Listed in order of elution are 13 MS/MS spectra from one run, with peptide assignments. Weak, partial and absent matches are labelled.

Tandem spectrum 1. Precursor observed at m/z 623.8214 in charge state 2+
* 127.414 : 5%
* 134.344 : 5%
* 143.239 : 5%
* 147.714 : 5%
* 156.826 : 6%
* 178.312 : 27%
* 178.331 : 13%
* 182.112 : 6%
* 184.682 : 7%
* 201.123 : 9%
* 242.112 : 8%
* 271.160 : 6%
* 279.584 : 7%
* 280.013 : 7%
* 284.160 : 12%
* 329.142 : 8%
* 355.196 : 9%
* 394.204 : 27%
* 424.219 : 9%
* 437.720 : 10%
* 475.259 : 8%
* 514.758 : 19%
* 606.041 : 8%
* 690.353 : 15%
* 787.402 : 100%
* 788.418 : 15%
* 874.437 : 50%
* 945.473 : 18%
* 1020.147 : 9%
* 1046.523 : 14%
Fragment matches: -
Peptide matches: no peptide assigned

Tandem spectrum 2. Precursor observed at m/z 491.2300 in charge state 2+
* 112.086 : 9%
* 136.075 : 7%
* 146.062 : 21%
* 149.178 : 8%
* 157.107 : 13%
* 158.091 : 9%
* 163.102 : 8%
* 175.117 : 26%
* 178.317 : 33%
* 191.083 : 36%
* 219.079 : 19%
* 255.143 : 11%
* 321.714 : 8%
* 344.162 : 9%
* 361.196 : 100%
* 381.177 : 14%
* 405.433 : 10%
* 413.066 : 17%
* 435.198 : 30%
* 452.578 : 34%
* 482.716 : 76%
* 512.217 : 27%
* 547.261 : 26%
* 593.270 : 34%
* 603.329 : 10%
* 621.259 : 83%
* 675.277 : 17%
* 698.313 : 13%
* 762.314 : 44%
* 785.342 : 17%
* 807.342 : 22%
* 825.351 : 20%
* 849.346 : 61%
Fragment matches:
112.086 immonium R-NH3
136.075 immonium Y
157.107 y1-H2O
158.091 y1-NH3
175.117 y1
361.196 y2
435.198 b3
482.716 parent-NH3^2
547.261 y4
593.270 a5
621.259 b5
807.342 b6
825.351 y6
Peptide matches:
- RYDGEWR [moderate]

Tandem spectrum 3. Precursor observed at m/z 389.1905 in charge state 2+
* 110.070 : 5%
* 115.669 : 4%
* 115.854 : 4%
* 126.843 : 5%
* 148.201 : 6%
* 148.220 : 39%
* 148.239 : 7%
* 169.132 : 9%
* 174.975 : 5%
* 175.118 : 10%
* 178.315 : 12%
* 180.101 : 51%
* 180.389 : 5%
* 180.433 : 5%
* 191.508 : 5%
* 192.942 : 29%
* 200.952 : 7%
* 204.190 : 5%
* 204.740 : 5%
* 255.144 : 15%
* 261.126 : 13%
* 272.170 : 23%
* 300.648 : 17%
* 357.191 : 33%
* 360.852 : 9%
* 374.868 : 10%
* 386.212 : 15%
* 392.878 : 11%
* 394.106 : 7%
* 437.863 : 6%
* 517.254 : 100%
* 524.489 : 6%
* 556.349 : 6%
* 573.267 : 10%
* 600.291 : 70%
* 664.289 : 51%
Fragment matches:
175.118 y1
255.144 y2-NH3
261.126 b2
272.170 y2
357.191 parent-CH4SO^2
517.254 y5
600.291 y6-CH4SO
664.289 y6
Peptide matches:
- IM[Oxidation]GGMPR [moderate]

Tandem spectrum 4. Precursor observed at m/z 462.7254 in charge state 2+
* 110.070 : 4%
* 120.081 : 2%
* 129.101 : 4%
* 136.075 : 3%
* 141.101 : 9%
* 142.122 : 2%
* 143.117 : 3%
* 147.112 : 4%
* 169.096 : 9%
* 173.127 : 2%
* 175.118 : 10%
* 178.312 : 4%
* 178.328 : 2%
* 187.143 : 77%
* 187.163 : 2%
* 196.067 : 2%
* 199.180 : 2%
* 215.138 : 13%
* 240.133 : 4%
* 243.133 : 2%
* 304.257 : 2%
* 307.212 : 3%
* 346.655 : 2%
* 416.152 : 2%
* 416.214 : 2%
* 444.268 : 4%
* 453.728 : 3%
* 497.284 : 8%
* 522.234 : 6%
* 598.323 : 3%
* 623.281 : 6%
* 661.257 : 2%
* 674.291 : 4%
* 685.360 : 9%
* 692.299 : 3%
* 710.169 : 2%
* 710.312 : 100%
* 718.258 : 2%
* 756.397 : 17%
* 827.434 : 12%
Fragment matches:
175.118 y1
187.143 a2
215.138 b2
346.655 y6-H2O^2
522.234 y4
623.281 y5
692.299 y6-H2O
710.312 y6
Peptide matches:
- TISTTMDR [moderate]

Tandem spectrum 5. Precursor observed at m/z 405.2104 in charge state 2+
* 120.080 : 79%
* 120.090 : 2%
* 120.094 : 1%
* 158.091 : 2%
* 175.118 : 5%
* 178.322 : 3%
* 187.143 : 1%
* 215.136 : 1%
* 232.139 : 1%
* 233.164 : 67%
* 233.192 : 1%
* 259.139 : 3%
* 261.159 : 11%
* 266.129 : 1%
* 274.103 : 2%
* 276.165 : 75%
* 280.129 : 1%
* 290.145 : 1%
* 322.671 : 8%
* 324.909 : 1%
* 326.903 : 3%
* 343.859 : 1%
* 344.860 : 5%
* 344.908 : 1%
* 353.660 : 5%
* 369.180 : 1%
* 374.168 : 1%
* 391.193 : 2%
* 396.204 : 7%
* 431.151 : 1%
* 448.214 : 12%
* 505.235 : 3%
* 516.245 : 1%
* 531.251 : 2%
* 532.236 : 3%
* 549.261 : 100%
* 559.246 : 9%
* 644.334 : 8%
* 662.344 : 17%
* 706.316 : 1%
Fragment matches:
120.080 immonium F
158.091 y1-NH3
175.118 y1
187.143 int LT-CO
215.136 int LT
233.164 a2
259.139 y2-NH3
261.159 b2
266.129 y5-H2O^2
274.103 int TGD
276.165 y2
322.671 y6-H2O^2
374.168 y3-NH3
391.193 y3
396.204 parent-H2O^2
448.214 y4
516.245 b5-H2O
531.251 y5-H2O
532.236 y5-NH3
549.261 y5
644.334 y6-H2O
662.344 y6
Peptide matches:
- FLTGDTR [very high]
Modifications: none

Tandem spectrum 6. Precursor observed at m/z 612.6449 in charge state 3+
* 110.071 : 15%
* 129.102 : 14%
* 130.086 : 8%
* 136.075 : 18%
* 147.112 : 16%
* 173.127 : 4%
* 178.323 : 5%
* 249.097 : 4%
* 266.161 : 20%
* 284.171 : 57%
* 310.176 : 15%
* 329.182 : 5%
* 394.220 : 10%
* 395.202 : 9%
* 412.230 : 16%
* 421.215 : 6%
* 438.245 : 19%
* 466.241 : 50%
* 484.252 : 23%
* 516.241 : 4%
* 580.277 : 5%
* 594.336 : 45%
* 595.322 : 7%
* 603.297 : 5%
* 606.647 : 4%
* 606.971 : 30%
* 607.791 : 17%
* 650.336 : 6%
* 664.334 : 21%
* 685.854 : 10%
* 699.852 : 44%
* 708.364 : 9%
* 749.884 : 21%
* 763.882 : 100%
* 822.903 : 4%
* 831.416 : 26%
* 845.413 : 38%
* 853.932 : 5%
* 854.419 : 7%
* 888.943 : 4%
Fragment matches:
129.102 y1-H2O
130.086 y1-NH3
136.075 immonium Y
147.112 y1
310.176 y2
516.241 b4
606.647 parent-H2O^3
606.971 parent-NH3^3
607.791 b10^2
664.334 b11^2
699.852 b12^2
763.882 b13^2
831.416 y14-H2O^2
845.413 b14^2
Peptide matches:
- RETEVERENALAQYK [high]
Modifications: none

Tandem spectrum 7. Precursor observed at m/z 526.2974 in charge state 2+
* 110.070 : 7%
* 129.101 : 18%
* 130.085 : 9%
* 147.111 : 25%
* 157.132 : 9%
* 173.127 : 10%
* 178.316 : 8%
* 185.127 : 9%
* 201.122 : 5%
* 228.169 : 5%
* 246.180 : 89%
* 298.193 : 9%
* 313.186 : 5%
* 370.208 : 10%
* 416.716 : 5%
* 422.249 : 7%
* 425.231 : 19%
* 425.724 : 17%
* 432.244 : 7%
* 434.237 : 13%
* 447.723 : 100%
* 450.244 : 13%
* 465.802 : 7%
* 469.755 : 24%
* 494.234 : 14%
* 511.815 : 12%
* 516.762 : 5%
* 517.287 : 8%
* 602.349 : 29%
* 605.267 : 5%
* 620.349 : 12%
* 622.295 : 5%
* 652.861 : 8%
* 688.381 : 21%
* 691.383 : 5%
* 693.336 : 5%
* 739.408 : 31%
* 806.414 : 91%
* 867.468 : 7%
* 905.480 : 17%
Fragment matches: -
Peptide matches: no confident match

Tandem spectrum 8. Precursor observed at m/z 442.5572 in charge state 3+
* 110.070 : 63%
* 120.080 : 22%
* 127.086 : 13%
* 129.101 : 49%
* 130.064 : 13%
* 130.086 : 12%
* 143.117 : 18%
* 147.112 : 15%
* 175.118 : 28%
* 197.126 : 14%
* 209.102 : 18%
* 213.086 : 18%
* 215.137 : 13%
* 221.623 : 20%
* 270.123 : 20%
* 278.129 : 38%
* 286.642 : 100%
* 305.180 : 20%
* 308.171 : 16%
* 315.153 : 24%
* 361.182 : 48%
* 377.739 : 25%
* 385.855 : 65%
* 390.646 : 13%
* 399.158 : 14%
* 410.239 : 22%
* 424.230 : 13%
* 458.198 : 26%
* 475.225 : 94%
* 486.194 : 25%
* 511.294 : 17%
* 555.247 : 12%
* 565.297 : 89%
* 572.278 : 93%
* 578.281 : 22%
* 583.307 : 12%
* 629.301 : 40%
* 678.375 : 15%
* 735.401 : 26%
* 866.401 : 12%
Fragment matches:
110.070 immonium H
120.080 immonium F
129.101 y1-H2O
130.086 y1-NH3
143.117 a2
147.112 y1
221.623 y4^2
305.180 y3
308.171 b3
385.855 y10^3
424.230 y4-H2O
578.281 y10^2
866.401 b8-H2O
Peptide matches:
- GLHFNDSLHASK [high]
Modifications: none

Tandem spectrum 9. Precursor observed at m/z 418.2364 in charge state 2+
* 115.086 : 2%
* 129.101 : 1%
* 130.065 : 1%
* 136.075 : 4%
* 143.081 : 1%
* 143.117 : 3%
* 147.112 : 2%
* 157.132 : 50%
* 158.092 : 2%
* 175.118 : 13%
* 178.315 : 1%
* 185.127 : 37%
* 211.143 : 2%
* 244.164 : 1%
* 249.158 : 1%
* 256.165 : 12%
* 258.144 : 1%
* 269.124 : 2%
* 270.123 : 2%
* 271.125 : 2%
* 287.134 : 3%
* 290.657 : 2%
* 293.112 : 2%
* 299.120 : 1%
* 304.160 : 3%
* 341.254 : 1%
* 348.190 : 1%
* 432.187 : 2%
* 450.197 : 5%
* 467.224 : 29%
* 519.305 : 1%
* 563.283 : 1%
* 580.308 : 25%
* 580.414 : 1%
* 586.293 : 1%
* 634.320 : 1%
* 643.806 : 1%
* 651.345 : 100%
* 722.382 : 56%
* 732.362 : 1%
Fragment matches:
115.086 int AA-CO
136.075 immonium Y
143.081 int AA
157.132 a2
158.092 y1-NH3
175.118 y1
185.127 b2
256.165 b3
287.134 y2-NH3
290.657 y4^2
293.112 int YE
304.160 y2
348.190 int ALY
450.197 y3-NH3
467.224 y3
563.283 y4-NH3
580.308 y4
634.320 y5-NH3
651.345 y5
722.382 y6
Peptide matches:
- LAALYER [high]
Modifications: none

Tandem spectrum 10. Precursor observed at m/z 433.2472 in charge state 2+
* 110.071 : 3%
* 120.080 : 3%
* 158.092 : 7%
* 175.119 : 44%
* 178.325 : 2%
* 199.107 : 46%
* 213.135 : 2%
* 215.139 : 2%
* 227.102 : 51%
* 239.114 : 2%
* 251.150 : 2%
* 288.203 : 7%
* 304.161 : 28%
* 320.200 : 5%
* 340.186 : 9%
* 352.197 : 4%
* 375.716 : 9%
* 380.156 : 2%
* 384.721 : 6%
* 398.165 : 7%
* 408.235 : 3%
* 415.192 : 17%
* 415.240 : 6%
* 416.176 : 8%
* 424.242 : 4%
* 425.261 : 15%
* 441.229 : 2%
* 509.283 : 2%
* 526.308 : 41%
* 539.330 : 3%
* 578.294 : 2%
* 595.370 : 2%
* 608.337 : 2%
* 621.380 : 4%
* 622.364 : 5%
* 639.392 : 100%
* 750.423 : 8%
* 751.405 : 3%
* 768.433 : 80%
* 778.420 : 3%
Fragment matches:
110.071 immonium H
158.092 y1-NH3
175.119 y1
199.107 a2
215.139 int TL
227.102 b2
251.150 int LH
288.203 y2
320.200 y5^2
352.197 int TLH
408.235 y3-NH3
424.242 parent-H2O^2
425.261 y3
441.229 b4
578.294 b5
621.380 y5-H2O
622.364 y5-NH3
639.392 y5
Peptide matches:
- [Acetyl]-SPTLHLR [very low]

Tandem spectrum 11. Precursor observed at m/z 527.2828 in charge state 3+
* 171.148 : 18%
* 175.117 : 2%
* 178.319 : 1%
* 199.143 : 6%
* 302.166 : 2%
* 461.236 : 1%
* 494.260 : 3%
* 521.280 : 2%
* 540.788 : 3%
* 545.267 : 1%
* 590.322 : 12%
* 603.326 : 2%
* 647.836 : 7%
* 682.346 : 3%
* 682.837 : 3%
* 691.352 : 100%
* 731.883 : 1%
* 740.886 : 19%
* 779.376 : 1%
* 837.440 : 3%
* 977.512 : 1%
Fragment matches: -
Peptide matches: no confident match

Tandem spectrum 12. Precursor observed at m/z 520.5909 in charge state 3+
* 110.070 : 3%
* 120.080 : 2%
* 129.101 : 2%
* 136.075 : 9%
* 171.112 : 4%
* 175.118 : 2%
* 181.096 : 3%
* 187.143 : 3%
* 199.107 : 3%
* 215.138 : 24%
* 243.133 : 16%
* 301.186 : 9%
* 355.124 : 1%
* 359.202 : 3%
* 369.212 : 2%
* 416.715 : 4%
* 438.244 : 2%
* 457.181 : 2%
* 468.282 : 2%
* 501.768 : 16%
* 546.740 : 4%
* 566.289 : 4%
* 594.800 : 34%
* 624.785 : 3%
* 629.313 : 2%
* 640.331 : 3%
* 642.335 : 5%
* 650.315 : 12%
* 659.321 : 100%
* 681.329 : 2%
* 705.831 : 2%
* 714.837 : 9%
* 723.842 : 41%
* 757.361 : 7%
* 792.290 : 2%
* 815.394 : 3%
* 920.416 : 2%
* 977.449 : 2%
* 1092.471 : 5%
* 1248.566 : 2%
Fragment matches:
171.112 int GL
175.118 y1
215.138 a2
243.133 b2
359.202 y3
416.715 y6^2
501.768 y8^2
566.289 y9^2
594.800 y10^2
629.313 y5-NH3
650.315 y11-H2O^2
659.321 y11^2
714.837 y12-H2O^2
723.842 y12^2
815.394 y6-NH3
Peptide matches:
- LEEGEGLWMRPSR [very high]
Modifications: none

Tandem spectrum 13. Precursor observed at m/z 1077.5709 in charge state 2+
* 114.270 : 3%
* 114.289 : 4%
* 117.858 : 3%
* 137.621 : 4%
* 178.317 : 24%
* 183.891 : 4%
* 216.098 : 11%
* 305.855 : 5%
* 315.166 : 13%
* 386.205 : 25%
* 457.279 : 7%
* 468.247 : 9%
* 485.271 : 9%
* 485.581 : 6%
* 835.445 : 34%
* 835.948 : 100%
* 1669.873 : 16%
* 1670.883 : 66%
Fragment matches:
216.098 b2
315.166 b3
386.205 b4
457.279 a5
468.247 b5-NH3
485.271 b5
835.445 y16^2
1669.873 y16
Peptide matches:
- TNVAVPPVQPNSSQSISTVTK [low]

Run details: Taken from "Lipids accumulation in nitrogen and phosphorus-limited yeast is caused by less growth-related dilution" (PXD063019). Species in the dataset: Yarrowia lipolytica and Rhodotorula toruloides. The sample: strain: IFO0880; material: cells; method: label-free data-dependent acquisition, Orbitrap Fusion Lumos. Proteins were cut into peptides with trypsin. Fragmentation method: HCD.